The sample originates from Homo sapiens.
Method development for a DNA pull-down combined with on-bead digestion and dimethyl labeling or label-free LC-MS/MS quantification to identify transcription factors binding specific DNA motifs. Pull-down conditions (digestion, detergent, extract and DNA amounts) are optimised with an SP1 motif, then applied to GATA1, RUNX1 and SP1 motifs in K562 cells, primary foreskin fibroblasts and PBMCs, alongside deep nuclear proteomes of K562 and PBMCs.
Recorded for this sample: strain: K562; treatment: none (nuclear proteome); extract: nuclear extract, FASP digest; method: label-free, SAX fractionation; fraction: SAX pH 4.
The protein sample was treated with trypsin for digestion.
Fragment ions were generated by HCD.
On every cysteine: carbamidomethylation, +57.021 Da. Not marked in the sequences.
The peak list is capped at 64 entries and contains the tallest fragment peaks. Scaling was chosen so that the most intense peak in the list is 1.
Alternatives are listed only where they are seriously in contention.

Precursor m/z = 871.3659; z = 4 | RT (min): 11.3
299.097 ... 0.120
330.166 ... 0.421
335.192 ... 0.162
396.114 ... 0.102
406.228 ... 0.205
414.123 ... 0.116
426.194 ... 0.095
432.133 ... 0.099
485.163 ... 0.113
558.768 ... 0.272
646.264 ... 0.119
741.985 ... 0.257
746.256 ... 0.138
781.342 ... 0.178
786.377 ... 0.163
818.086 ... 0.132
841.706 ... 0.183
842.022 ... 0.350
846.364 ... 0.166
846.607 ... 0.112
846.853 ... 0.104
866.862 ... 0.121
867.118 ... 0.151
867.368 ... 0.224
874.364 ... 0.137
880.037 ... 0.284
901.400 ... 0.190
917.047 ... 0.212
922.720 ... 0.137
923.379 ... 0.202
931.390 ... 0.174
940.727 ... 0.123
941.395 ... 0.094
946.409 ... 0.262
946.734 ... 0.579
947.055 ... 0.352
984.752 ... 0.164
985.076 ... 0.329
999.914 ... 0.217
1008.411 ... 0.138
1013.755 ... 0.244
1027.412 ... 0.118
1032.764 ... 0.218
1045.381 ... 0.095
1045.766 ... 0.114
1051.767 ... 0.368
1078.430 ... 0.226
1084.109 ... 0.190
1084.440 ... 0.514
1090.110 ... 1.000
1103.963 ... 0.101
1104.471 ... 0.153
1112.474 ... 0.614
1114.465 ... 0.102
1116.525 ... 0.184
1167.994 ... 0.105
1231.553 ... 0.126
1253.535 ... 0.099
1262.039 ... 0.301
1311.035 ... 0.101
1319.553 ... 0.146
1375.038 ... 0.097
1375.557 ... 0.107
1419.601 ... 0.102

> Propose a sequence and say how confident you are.
TLN[Deamidated]GGSDAQDGNQPQHNGESNEDSKDNHEASTK (confident, 98%)

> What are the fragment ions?
330.166 → b3
335.192 → y3
406.228 → y4
426.194 → b5-H2O
558.768 → y10^2
646.264 → b7
741.985 → y20^3
781.342 → y14^2
786.377 → y7
841.706 → y23^3
866.862 → prec-H2O^4
867.118 → prec-NH3^4
867.368 → prec-NH3^4+i
874.364 → y16^2
880.037 → y24^3
901.400 → y8
922.720 → y25^3
931.390 → y17^2
946.409 → y26^3
984.752 → y27^3
999.914 → y18^2
1013.755 → y28^3
1032.764 → y29^3
1051.767 → y30^3
1090.110 → y31^3
1103.963 → y20-NH3^2
1104.471 → y20-NH3^2+i
1112.474 → y20^2
1116.525 → y10
1167.994 → y21-NH3^2
1231.553 → y11
1253.535 → y23-NH3^2
1262.039 → y23^2
1311.035 → y24-NH3^2
1319.553 → y24^2